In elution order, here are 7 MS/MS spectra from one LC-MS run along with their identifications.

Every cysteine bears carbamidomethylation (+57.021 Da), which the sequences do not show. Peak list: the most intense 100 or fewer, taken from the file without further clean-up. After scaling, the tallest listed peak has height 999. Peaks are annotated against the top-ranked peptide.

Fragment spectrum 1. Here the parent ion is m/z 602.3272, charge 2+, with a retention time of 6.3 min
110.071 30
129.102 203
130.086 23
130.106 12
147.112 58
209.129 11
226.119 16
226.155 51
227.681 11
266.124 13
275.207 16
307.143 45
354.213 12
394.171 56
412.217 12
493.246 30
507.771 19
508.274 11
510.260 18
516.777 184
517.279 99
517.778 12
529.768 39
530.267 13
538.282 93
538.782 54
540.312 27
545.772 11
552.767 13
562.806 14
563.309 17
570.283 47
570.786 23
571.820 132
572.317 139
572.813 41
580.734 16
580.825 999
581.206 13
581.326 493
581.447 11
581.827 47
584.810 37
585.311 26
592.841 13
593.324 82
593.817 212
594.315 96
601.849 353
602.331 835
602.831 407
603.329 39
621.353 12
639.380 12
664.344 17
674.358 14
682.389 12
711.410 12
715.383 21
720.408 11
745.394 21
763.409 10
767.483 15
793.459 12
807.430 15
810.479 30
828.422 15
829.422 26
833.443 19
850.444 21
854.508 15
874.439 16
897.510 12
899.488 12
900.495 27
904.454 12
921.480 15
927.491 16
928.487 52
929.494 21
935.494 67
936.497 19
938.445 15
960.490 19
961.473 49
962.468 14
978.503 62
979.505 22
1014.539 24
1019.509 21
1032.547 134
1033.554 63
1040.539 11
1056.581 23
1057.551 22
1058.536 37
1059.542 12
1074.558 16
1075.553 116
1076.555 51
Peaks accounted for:
147.112	y1
307.143	y2
394.171	y3
493.246	y4
664.344	y5
763.409	y6
850.444	y7
921.480	y8
978.503	y9
1075.553	y10
538.282	y10++
226.155	b2
354.213	b4
540.312	b6
711.410	b7
810.479	b8
897.510	b9
1057.551	b10
129.102	y1-H2O
130.086	y1-NH3
745.394	y6-H2O
904.454	y8-NH3
960.490	y9-H2O
961.473	y9-NH3
1058.536	y10-NH3
529.768	y10-NH3++
209.129	b2-NH3
793.459	b8-NH3
593.324	prec-H2O++
593.817	prec-NH3++
602.331	prec++
226.119	int. PGA
412.217	int. PGASV
130.106	y1-H2O 13C
530.267	y10-NH3++ 13C
538.782	y10++ 13C
594.315	prec-NH3++ 13C
602.831	prec++ 13C
603.329	prec++ 13C2
962.468	y9-NH3 13C
979.505	y9 13C
1059.542	y10-NH3 13C
1076.555	y10 13C
Possible sequences:
- KPGASVK(carb)VSCK 90%
Molecular formula: C50H90N16O16S; Calculated mass: 1202.6441 Da; Precursor mass error: -3.6 ppm

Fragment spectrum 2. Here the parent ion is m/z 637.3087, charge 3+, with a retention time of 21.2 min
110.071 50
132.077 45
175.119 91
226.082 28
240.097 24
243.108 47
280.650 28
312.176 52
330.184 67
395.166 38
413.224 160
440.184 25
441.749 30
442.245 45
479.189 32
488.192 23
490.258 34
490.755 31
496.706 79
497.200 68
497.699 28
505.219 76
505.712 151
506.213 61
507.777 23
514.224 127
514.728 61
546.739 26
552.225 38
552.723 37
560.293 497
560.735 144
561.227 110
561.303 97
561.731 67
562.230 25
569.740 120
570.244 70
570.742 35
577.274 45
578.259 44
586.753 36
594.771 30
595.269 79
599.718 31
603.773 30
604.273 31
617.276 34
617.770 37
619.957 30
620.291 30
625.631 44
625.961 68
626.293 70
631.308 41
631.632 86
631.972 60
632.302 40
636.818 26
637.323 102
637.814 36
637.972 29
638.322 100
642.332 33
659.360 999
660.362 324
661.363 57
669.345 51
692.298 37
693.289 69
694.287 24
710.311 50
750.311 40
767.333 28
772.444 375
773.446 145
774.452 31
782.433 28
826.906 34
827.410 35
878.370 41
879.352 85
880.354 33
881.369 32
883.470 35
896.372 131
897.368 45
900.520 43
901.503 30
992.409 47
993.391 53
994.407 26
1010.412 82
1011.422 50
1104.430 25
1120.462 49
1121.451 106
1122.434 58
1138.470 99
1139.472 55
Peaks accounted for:
175.119	y1
312.176	y2
413.224	y3
560.293	y4
280.650	y4++
659.360	y5
330.184	y5++
772.444	y6
507.777	y8++
826.906	y14++
395.166	b3
710.311	b6
767.333	b7
896.372	b8
1010.412	b9
505.712	b9++
1138.470	b10
569.740	b10++
642.332	y5-NH3
883.470	y7-NH3
441.749	y7-H2O++
442.245	y7-NH3++
240.097	b2-H2O
479.189	b4-NH3
577.274	b5-H2O
578.259	b5-NH3
692.298	b6-H2O
693.289	b6-NH3
750.311	b7-NH3
878.370	b8-H2O
879.352	b8-NH3
440.184	b8-NH3++
992.409	b9-H2O
993.391	b9-NH3
496.706	b9-H2O++
497.200	b9-NH3++
1120.462	b10-H2O
1121.451	b10-NH3
560.735	b10-H2O++
561.227	b10-NH3++
617.276	b11-H2O++
617.770	b11-NH3++
631.308	prec-H2O+++
631.632	prec-NH3+++
243.108	int. NQ
110.071	Imm-H
497.699	b9-NH3++ 13C
506.213	b9++ 13C
561.731	b10-NH3++ 13C
562.230	b10-NH3++ 13C2
570.244	b10++ 13C
570.742	b10++ 13C2
631.972	prec-NH3+++ 13C
632.302	prec-NH3+++ 13C2
660.362	y5 13C
661.363	y5 13C2
694.287	b6-NH3 13C
773.446	y6 13C
774.452	y6 13C2
827.410	y14++ 13C
880.354	b8-NH3 13C
897.368	b8 13C
1011.422	b9 13C
1139.472	b10 13C
Possible sequences:
- QEHTVDGENQIVFTHR 99%
Molecular formula: C81H124N26O28; Calculated mass: 1908.9078 Da; Precursor mass error: -1.9 ppm; Protein's organism: Homo sapiens

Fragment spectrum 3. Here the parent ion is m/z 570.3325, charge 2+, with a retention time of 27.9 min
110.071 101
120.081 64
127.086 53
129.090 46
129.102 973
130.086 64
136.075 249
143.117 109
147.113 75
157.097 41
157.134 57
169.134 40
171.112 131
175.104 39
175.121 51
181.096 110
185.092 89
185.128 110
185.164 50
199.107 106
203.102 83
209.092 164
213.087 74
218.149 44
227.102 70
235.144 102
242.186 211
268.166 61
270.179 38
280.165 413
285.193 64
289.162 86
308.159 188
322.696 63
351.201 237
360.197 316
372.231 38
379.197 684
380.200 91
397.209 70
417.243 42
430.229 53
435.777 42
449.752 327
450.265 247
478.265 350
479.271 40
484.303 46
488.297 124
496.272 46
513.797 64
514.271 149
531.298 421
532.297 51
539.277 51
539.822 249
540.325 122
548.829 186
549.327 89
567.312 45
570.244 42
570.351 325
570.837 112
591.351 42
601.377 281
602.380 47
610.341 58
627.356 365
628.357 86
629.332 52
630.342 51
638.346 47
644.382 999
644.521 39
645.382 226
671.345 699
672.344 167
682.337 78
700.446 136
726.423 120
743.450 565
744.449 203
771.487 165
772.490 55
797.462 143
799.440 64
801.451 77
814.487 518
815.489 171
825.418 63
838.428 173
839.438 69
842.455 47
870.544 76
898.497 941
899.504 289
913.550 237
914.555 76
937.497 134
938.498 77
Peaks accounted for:
175.121	y1
289.162	y2
360.197	y3
531.298	y4
644.382	y5
322.696	y5++
743.450	y6
372.231	y6++
814.487	y7
913.550	y8
227.102	b2
397.209	b4
496.272	b5
514.271	y4-NH3
627.356	y5-NH3
726.423	y6-NH3
797.462	y7-NH3
209.092	b2-H2O
308.159	b3-H2O
379.197	b4-H2O
478.265	b5-H2O
591.351	b6-H2O
417.243	b8-H2O++
199.107	a2
268.166	int. PVA
270.179	int. VAV
380.200	b4-H2O 13C
479.271	b5-H2O 13C
532.297	y4 13C
628.357	y5-NH3 13C
645.382	y5 13C
744.449	y6 13C
815.489	y7 13C
914.555	y8 13C
Possible sequences:
- EPVAVLK(carb)ANR 90%
Molecular formula: C49H86N16O15; Calculated mass: 1138.6459 Da; Precursor mass error: +4.0 ppm; Protein's organism: Homo sapiens

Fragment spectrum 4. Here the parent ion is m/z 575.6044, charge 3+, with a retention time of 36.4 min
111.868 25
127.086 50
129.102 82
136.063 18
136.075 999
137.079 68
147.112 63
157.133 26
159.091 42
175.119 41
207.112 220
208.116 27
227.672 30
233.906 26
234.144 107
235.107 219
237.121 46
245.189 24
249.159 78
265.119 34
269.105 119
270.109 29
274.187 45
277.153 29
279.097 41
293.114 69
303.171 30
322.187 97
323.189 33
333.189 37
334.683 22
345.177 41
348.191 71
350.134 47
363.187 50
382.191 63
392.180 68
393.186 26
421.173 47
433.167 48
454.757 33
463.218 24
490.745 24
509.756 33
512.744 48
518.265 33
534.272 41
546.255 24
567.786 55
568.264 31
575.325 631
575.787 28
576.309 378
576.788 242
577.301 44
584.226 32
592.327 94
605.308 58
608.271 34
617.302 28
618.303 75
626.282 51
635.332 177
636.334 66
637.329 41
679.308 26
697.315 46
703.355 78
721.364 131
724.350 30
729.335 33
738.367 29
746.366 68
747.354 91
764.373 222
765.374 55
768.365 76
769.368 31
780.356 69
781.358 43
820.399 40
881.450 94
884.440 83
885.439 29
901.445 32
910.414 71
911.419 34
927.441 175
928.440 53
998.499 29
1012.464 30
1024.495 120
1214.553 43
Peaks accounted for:
147.112	y1
234.144	y2
363.187	y3
635.332	y5
764.373	y6
927.441	y7
1214.553	y10
235.107	b2
348.191	b3
626.282	b5
697.315	b6
129.102	y1-H2O
345.177	y3-H2O
618.303	y5-NH3
746.366	y6-H2O
747.354	y6-NH3
910.414	y7-NH3
608.271	b5-H2O
679.308	b6-H2O
780.356	b7-H2O
207.112	a2
237.121	int. TY-CO
249.159	int. LY-CO
265.119	int. TY
277.153	int. LY
279.097	int. YD
293.114	int. YE
350.134	int. YDA
392.180	int. LYD
463.218	int. ALYD
136.075	Imm-Y
137.079	Imm-Y 13C
208.116	a2 13C
393.186	int. LYD 13C
636.334	y5 13C
765.374	y6 13C
781.358	b7-H2O 13C
911.419	y7-NH3 13C
928.440	y7 13C
Possible sequences:
- YALYDATYETK(carb)ESK 90%
Molecular formula: C77H113N17O28; Calculated mass: 1723.7941 Da; Precursor mass error: -1.6 ppm

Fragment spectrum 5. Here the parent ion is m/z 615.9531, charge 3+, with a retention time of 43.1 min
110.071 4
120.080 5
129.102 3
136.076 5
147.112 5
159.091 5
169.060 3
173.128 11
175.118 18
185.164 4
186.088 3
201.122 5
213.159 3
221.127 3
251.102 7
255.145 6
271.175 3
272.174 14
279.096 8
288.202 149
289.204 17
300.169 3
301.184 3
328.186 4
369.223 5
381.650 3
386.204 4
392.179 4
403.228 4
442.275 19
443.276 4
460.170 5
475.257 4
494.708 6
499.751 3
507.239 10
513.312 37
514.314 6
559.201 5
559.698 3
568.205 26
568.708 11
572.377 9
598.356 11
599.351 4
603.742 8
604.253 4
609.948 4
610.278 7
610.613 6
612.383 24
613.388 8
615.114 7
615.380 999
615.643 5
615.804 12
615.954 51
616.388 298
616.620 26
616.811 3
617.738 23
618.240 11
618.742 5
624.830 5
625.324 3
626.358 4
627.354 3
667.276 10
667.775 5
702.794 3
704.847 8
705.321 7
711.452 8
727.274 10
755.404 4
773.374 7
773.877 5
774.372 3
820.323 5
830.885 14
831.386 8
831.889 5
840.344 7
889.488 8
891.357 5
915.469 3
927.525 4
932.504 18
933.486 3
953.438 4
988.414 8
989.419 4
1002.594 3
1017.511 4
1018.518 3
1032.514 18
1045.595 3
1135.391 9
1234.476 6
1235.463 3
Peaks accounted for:
175.118	y1
272.174	y2
442.275	y4
513.312	y5
612.383	y6
711.452	y7
927.525	y9
624.830	y12++
704.847	y13++
773.374	y14++
830.885	y15++
186.088	b2
460.170	b8++
1135.391	b10
568.205	b10++
1234.476	b11
617.738	b11++
667.276	b12++
702.794	b13++
255.145	y2-NH3
169.060	b2-NH3
559.201	b10-H2O++
609.948	prec-H2O+++
610.278	prec-NH3+++
615.954	prec+++
328.186	int. EVV
110.071	Imm-H
443.276	y4 13C
514.314	y5 13C
559.698	b10-H2O++ 13C
568.708	b10++ 13C
610.613	prec-NH3+++ 13C
613.388	y6 13C
618.240	b11++ 13C
618.742	b11++ 13C2
667.775	b12++ 13C
773.877	y14++ 13C
774.372	y14++ 13C2
831.386	y15++ 13C
831.889	y15++ 13C2
Possible sequences:
- GQDHCGIESEVVAGIPR plus a sodium ion in place of a proton (+21.982 Da), site not determined 90%
Protein's organism: Homo sapiens

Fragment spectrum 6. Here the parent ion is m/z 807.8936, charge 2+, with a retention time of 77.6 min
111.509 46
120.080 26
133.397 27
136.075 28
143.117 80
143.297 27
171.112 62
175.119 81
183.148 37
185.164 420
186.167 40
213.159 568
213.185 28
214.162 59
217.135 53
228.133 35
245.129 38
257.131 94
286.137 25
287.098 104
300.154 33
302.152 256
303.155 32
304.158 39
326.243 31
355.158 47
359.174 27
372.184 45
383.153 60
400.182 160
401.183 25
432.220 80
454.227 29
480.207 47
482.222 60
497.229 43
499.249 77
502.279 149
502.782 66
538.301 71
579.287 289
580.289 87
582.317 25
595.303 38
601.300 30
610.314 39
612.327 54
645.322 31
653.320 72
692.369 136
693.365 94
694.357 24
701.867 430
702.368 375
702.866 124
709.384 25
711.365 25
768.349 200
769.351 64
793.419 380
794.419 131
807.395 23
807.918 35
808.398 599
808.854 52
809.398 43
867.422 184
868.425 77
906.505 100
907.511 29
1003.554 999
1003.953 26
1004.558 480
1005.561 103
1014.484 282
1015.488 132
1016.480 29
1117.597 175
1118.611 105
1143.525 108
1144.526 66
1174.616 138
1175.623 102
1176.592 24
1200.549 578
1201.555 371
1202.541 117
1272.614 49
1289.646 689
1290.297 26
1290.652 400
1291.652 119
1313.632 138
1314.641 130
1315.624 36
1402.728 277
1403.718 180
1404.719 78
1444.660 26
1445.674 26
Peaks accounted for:
175.119	y1
538.301	y4
653.320	y5
768.349	y6
867.422	y7
1014.484	y8
1143.525	y9
1200.549	y10
1313.632	y11
1444.660	y12
171.112	b2
302.152	b3
601.300	b6
143.117	a2
300.154	int. LGE
120.080	Imm-F
136.075	Imm-Y
303.155	b3 13C
769.351	y6 13C
868.425	y7 13C
1015.488	y8 13C
1144.526	y9 13C
1201.555	y10 13C
1314.641	y11 13C
1445.674	y12 13C
Possible sequences:
- GLMLGEFVDDYTVR 99%
Molecular formula: C72H111N17O23S; Calculated mass: 1613.7759 Da; Precursor mass error: -2.0 ppm; Protein's organism: Homo sapiens

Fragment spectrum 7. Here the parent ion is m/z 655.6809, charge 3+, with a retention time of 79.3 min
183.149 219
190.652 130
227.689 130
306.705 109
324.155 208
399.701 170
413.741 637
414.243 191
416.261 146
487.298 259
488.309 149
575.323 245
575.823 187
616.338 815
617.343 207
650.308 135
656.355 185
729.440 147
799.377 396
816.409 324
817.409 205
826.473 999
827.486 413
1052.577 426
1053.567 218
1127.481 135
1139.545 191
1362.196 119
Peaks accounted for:
416.261	y4
487.298	y5
616.338	y6
826.473	y8
413.741	y8++
1052.577	y10
575.323	y11++
816.409	b7
1139.545	b10
799.377	b7-NH3
324.155	int. PPE
414.243	y8++ 13C
575.823	y11++ 13C
617.343	y6 13C
817.409	b7 13C
Possible sequences:
- PFLNWTGPPEPIEAAVAR 90%
Molecular formula: C92H137N23O25; Calculated mass: 1964.0156 Da; Precursor mass error: +2.7 ppm; Protein's organism: Homo sapiens

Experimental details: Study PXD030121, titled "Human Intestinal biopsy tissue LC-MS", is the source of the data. Biological source: Homo sapiens. Sample conditions: material: colon biopsy tissue; clinical group: severe ulcerative colitis; treatment: none (no infliximab history). Proteolysis: trypsin. MS2 spectra: HCD, acquired on Orbitrap Exploris 480.